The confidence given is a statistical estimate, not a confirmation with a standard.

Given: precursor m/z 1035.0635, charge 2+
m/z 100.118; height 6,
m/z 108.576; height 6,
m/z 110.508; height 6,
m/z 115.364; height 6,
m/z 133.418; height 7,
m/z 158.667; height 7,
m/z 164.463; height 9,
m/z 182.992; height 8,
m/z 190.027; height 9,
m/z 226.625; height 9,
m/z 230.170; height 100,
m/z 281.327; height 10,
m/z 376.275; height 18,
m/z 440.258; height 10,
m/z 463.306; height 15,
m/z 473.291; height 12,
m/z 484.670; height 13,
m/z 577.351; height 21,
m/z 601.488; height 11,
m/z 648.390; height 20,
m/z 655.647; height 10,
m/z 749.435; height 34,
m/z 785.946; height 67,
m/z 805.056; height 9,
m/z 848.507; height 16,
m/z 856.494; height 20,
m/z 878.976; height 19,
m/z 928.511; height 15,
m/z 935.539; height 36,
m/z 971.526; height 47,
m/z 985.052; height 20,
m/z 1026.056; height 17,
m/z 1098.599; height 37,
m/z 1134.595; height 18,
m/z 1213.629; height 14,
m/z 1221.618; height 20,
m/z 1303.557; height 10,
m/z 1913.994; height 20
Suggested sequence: [+229.1629]-IVADK[+100.0160]DYSVTANSK[+229.1629]
Estimated probability: 90%
Other contenders: none
Molecular formula: C85[13C]8H151N19[15N]2O31 | Calculated mass: 2068.1094 Da | Explained intensity: 59% | Neutral mass: 2068.112 Da
Assignments:
376.275	y(1) +K[+229.1629]
463.306	y(2) +S
577.351	y(3) +N
648.390	y(4) +A
749.435	y(5) +T
848.507	y(6) +V
935.539	y(7) +S
1098.599	y(8) +Y
1213.629	y(9) +D
856.494	b(5)
971.526	b(6) +D
1134.595	b(7) +Y
1221.618	b(8) +S
1026.056	prec-H2O++
230.170	whole tag

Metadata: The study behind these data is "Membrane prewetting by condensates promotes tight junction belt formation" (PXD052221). Sample source (organism): Canis lupus familiaris. Sample details: strain: MDCK-II. Digestion protease: trypsin. Recorded on Orbitrap Fusion Lumos.